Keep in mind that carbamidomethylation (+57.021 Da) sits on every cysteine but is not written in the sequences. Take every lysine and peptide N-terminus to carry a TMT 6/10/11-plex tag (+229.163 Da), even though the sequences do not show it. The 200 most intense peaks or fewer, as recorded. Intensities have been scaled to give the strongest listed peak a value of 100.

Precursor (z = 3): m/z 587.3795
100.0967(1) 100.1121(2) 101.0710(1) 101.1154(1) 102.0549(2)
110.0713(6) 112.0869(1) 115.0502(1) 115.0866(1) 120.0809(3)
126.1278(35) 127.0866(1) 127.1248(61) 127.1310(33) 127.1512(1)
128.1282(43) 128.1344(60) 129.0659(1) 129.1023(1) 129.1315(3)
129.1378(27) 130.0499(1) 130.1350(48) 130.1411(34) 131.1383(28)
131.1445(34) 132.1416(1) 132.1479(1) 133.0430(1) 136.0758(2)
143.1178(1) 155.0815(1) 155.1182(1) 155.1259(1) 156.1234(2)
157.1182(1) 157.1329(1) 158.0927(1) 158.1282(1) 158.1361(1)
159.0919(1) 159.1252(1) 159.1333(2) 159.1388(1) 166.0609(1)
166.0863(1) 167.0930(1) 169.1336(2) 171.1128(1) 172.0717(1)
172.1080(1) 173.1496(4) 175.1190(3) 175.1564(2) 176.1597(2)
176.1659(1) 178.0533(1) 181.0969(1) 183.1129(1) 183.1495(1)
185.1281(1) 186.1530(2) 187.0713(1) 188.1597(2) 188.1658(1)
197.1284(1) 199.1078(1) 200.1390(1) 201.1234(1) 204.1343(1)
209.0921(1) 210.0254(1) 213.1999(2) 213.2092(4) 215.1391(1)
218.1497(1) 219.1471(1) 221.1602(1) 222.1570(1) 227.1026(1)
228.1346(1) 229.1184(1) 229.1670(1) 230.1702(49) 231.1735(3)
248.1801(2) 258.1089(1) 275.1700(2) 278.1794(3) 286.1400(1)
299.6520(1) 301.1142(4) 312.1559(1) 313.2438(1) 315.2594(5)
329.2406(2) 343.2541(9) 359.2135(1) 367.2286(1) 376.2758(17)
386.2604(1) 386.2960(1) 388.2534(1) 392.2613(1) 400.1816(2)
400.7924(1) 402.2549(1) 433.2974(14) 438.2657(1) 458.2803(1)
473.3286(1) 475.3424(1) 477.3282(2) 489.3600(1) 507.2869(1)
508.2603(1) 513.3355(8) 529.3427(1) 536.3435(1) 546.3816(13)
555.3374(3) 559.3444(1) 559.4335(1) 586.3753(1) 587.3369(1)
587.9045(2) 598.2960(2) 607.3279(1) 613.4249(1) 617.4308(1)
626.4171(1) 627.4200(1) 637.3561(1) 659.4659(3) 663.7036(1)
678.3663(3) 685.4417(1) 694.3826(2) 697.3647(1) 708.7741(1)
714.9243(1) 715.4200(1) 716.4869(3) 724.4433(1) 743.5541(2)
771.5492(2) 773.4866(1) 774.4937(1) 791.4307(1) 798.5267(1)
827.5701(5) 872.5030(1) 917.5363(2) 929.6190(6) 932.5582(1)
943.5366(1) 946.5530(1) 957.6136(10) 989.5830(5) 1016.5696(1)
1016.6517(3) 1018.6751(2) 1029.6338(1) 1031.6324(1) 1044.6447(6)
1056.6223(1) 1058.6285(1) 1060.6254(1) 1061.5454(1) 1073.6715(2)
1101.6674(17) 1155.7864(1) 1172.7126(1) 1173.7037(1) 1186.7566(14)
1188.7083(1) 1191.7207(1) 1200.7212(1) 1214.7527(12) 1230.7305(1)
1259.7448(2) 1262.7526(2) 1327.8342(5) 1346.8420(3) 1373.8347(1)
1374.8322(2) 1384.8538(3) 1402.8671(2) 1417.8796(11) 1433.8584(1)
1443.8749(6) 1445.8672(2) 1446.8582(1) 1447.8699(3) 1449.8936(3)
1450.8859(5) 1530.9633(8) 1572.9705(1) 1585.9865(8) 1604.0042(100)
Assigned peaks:
reporter	127.1248
reporter	128.1344
cleaved tag	230.1702
reporter	130.1350
reporter	128.1282
reporter	126.1278
reporter	131.1445
reporter	130.1411
reporter	127.1310
reporter	131.1383
reporter	129.1378
b7	1101.6674
y1	376.2758
a8	1186.7566
y2	433.2974
y3	546.3816
b8	1214.7527
y10	1417.8796
b5	957.6136
b1	343.2541
a5	929.6190
b6	1044.6447
b9	1327.8342
y8	989.5830
a1	315.2594
y4	659.4659
y9	1346.8420
y5	716.4869
cleaved tag 13C	231.1735
reporter	129.1315
a6	1016.6517
b10	1384.8538
b3	771.5492
a7	1073.6715
a3	743.5541
immonium E	102.0549
y7	932.5582
reporter 13C	132.1479
a2	386.2960
reporter 13C	132.1416
Call: LAKGESGILGK
Confidence: almost certain, 99%
Modified residues: only the fixed ones
Mass error: -0.5 ppm
Matched intensity: 67%
Cleavages seen: 10 of 10
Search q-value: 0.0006
Residues the ladder does not order: none

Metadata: The analysed material came from Homo sapiens. The sample: material: esophageal biopsy; multiplexed: Barrett's esophagus, paired adjacent normal and non-Barrett's control biopsies. The digesting enzyme was trypsin. Note that the instrument was Q Exactive HF-X. Charge deconvolution was applied to those fragments whose charge was readable.